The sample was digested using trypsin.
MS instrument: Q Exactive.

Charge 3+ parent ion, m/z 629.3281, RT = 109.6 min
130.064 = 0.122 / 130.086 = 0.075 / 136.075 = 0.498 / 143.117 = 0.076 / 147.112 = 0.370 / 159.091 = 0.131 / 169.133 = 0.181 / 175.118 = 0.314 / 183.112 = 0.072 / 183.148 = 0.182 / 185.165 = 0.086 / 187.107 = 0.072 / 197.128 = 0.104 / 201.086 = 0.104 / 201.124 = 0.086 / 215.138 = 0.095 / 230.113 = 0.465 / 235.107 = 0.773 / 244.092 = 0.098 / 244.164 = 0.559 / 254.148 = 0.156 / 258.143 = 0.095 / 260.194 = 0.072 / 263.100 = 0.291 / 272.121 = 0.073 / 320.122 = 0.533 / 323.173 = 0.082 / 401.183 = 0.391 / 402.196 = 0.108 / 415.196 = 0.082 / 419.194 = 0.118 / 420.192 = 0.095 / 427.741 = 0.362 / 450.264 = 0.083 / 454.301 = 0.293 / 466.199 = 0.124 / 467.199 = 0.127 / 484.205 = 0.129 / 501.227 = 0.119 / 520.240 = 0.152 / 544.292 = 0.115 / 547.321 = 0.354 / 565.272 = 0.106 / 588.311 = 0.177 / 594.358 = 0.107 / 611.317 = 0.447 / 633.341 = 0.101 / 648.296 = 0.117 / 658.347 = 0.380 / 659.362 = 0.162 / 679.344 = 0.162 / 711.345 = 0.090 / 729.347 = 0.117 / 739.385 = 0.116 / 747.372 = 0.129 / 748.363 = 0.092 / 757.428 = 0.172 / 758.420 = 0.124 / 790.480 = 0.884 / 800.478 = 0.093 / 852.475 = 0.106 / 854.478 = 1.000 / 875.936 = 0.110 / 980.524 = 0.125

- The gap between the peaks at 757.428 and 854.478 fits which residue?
  gap=97.050; residue=proline (P); residue mass=97.053

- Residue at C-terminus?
  Lysine [K].

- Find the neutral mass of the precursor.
  By the relation M = (m/z − 1.00728) × 3, M is 1884.962 Da.

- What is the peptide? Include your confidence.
  DFGVTQVGDIPVGM(ox)PIPK
ID confidence: 99%

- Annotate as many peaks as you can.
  [(130.086, "y1-NH3"), (147.112, "y1"), (169.133, "internal PV-CO"), (183.112, "internal VT-H2O"), (197.128, "internal PV"), (201.124, "internal VT"), (230.113, "internal TQ"), (235.107, "a2"), (244.164, "y2"), (254.148, "internal PVG"), (258.143, "internal GVT"), (263.100, "b2"), (272.121, "internal VGD"), (320.122, "b3"), (401.183, "b4-H2O"), (419.194, "b4"), (427.741, "y8++"), (454.301, "y4"), (520.240, "b5"), (594.358, "y6-CH4SO"), (611.317, "internal PVGM(ox)PI"), (648.296, "b6"), (658.347, "y6"), (729.347, "b7-H2O"), (747.372, "b7"), (757.428, "y7"), (790.480, "y8-CH4SO"), (854.478, "y8")]

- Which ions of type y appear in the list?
  y1, y2, y4, y6, y7 and y8.

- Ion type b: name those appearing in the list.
  b2, b3, b4, b5, b6 and b7.